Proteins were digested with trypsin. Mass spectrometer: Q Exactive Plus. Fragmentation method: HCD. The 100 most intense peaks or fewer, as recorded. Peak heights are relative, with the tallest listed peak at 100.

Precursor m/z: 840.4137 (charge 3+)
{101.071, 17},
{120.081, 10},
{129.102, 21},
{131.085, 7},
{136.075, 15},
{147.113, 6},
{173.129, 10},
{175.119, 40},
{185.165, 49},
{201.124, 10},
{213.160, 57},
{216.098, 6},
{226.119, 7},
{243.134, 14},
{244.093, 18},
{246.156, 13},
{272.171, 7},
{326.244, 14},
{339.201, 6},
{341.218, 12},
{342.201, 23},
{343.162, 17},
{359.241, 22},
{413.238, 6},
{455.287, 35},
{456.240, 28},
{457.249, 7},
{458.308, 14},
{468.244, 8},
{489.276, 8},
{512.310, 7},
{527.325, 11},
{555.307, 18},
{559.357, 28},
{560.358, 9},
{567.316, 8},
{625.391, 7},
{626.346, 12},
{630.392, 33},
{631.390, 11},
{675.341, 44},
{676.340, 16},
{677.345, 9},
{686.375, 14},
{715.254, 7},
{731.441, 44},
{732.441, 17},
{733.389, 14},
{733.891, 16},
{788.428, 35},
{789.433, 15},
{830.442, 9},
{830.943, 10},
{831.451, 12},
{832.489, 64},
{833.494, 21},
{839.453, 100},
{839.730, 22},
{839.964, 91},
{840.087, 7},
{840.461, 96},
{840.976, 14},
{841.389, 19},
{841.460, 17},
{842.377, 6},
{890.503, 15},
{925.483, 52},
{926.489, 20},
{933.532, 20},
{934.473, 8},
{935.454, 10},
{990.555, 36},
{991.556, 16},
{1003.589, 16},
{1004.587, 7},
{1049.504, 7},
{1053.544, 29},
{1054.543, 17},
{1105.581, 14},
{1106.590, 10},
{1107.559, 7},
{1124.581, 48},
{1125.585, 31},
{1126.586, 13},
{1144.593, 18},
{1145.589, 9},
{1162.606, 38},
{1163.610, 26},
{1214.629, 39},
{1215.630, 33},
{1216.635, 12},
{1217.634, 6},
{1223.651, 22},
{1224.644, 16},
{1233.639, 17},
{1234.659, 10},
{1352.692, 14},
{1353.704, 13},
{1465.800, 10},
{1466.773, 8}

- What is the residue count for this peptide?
  It has 25 residues.

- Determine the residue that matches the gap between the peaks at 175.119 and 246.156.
  The observed gap, 71.037, agrees with the residue mass of alanine (A), 71.037.

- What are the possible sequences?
  LVQDVADNTNESAGDGTTTATVLAR
Confidence in the match: secure, 99%

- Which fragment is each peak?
  101.071 Imm-Q, 175.119 y1, 185.165 a2, 213.160 b2, 216.098 internal SAG, 244.093 internal AGD, 246.156 y2, 341.218 b3, 343.162 internal VQD, 359.241 y3, 456.240 b4, 458.308 y4, 555.307 b5, 559.357 y5, 560.358 y5 isotope, 626.346 b6, 630.392 y6, 631.390 y6 isotope, 731.441 y7, 732.441 y7 isotope, 832.489 y8, 833.494 y8 isotope, 933.532 y9, 990.555 y10, 991.556 y10 isotope, 1105.581 y11, 1106.590 y11 isotope, 1144.593 y12-H2O, 1145.589 y12-H2O isotope, 1162.606 y12, 1163.610 y12 isotope, 1233.639 y13

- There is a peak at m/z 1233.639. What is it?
  The m/z 1233.639 peak is y13, meaning the last 13 residues (AGDGTTTATVLAR), charge 1+.

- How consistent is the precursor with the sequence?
  The computed m/z is 840.4122; the error is therefore +1.8 ppm.

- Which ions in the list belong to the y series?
  y1, y2, y3, y4, y5, y6, y7, y8, y9, y10, y11, y12 and y13.